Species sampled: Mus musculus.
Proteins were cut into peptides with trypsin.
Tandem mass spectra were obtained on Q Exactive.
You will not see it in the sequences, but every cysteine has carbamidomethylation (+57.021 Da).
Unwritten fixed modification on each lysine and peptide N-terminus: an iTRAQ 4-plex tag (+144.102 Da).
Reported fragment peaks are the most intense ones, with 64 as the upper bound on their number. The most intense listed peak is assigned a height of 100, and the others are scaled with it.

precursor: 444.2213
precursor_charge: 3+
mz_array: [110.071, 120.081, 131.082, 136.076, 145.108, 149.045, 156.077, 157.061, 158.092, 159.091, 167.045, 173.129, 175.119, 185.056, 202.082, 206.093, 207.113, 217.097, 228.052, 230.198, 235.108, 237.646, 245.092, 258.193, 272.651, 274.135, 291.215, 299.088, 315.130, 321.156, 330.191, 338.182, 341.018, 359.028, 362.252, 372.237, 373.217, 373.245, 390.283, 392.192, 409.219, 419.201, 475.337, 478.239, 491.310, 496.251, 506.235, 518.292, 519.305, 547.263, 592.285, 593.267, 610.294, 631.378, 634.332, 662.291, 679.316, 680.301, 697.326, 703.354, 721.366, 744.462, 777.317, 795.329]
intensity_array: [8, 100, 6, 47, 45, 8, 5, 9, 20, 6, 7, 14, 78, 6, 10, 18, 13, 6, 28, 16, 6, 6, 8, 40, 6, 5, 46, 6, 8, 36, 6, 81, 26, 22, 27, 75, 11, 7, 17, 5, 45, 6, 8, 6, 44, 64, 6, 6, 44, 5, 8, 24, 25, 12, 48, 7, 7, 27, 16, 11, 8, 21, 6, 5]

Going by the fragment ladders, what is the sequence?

The precursor ion at m/z 444.2213 carries charge 3+, so its neutral mass is 1329.642 Da.

Reading from the C-terminal end, the y series starts at water plus a proton (19.018):
y1 175.119: +156.101 = R
y2 338.182: +163.063 = Y
y3 409.219: +71.037 = A
y4 496.251: +87.032 = S
y5 610.294: +114.043 = N
y6 697.326: +87.032 = S
From the end of the y ladder to the whole peptide (MH+): 633.32 = an unread stretch

b ladder, read from the N-terminal end, beginning with a proton (1.007):
b1 258.193: +257.186 = L/I with the terminal +144.10
b2 372.237: +114.044 = N
b3 519.305: +147.068 = F
b4 634.332: +115.027 = D
b5 721.366: +87.034 = S

Match: INFDSNSAYR, calculated mass 1329.644 Da. The masses do not tell L from I, so that choice is not read from the ladders.

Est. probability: 0.99
Assigned peaks: 120.081 -> imm. F, 136.076 -> imm. Y, 145.108 -> whole tag, 158.092 -> y1-17, 175.119 -> y1, 202.082 -> SN internal, 207.113 -> AY-28 internal, 230.198 -> a1, 235.108 -> AY internal, 258.193 -> b1, 321.156 -> y2-17, 338.182 -> y2, 372.237 -> b2, 392.192 -> y3-17, 409.219 -> y3, 478.239 -> y4-18, 491.310 -> a3, 496.251 -> y4, 519.305 -> b3, 592.285 -> y5-18, 593.267 -> y5-17, 610.294 -> y5, 634.332 -> b4, 679.316 -> y6-18, 680.301 -> y6-17, 697.326 -> y6, 703.354 -> b5-18, 721.366 -> b5, 795.329 -> y7-17